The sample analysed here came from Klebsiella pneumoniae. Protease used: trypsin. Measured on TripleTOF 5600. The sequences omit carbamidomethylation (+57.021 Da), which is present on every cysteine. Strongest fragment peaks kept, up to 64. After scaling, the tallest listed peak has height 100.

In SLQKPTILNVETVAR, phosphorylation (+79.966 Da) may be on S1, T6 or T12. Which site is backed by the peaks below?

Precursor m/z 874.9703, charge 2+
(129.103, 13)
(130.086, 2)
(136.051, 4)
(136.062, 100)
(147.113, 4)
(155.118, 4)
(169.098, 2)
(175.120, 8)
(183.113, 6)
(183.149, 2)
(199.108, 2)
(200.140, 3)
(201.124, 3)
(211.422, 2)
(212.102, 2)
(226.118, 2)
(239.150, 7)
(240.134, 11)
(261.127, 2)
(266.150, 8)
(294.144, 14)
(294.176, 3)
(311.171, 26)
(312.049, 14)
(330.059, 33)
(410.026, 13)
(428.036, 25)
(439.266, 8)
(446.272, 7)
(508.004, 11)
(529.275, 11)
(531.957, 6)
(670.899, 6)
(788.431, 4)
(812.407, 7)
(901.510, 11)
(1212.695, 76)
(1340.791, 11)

Putting the modification on S1 matches y12²⁺ at 670.899, y11 at 1212.695 and y12 at 1340.791; putting it on T6 does not. y8 at 901.510, y11 at 1212.695 and y12 at 1340.791 will fit S1 but will not fit T12. The site is S1, and the peptide is written S(ph)LQKPTILNVETVAR.

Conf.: 0.99
Assignments:
- 175.120: y1
- 183.113: b2-H3PO4
- 311.171: b3-H3PO4
- 439.266: b4-H3PO4
- 446.272: y4
- 529.275: b9-H2O²⁺
- 670.899: y12²⁺
- 788.431: y7
- 901.510: y8
- 1212.695: y11
- 1340.791: y12